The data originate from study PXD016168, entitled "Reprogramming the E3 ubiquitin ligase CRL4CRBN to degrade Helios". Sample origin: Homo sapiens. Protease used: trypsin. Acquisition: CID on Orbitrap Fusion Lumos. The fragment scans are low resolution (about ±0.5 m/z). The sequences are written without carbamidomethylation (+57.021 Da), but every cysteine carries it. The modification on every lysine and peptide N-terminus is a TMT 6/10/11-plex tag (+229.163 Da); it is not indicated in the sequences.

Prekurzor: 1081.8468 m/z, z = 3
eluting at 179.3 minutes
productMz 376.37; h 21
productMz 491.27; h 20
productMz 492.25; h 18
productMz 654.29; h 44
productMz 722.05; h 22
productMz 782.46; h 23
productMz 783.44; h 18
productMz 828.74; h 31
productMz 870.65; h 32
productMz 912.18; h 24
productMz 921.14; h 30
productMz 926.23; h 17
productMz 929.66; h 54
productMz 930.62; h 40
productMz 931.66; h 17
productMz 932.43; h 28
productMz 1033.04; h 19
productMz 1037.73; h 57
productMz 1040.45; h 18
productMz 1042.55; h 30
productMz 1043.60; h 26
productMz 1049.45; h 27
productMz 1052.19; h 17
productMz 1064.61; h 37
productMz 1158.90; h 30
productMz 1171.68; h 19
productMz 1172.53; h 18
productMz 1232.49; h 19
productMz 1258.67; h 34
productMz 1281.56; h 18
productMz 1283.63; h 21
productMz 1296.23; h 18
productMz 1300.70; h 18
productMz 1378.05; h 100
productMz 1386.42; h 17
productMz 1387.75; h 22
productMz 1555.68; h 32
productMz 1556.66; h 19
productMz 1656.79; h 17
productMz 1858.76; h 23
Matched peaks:
m/z 376.37: y1
m/z 491.27: y2
m/z 782.46: y4
m/z 1042.55: y6
m/z 1171.68: y7
m/z 1258.67: y8
m/z 1281.56: b8
m/z 828.74: b11(2+)
m/z 929.66: b13(2+)
m/z 654.29: y3 or a3
Assignment: ECYDELNQCLTTTQSEIFQYDK (prob. 99%)
PTMs: only the fixed ones | Molecular formula: C134[13C]8H217N31[15N]2O49S2 | Error: +1.0 ppm | Bond coverage: 9 of 21 | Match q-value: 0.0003 | Order not shown by the fragments: E1-Q8, C9-T11, I17-F18, Q19-Y20